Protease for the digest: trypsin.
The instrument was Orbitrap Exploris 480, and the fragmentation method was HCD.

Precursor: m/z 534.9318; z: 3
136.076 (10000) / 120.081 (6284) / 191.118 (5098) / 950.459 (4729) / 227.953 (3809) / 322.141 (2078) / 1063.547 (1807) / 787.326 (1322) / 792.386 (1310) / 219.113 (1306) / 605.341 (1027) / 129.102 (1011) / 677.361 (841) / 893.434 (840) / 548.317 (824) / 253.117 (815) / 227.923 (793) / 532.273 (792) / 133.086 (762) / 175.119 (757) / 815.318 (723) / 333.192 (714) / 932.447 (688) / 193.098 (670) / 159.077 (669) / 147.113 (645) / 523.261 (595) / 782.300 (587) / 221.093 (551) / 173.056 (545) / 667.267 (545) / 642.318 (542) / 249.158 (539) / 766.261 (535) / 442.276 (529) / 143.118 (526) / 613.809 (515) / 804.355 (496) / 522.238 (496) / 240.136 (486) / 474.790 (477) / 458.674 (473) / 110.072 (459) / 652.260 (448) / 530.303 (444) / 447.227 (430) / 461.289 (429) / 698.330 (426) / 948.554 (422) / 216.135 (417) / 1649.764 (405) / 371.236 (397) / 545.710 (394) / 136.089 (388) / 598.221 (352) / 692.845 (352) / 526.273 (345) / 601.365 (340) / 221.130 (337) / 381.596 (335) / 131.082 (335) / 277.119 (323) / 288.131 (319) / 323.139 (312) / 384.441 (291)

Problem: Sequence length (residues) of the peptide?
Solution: 14 residues in total.

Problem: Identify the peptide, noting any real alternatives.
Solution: AFTGYLGTDESKWK (99%)

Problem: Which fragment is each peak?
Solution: Imm-F at 120.081, y1-18 at 129.102, int TG-28 at 131.082, Imm-Y at 136.076, y1 at 147.113, int TG at 159.077, a2 at 191.118, int GY-28 at 193.098, int SK at 216.135, b2 at 219.113, int GY at 221.093, int TGY at 322.141, y2 at 333.192, y7^2 at 447.227, y3 at 461.289, b5-18 at 522.238, y9-18^2 at 523.261, y4-18 at 530.303, y9^2 at 532.273, y4 at 548.317, y10^2 at 613.809, y11^2 at 642.318, y5 at 677.361, y12^2 at 692.845, y6 at 792.386, y7 at 893.434, y8-18 at 932.447, y8 at 950.459, y9 at 1063.547

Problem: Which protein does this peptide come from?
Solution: S-formylglutathione hydrolase (ESD, A0A0N8EUH6, Heterocephalus glaber), residues 187 to 200; it is shared, with other genes numbering 2.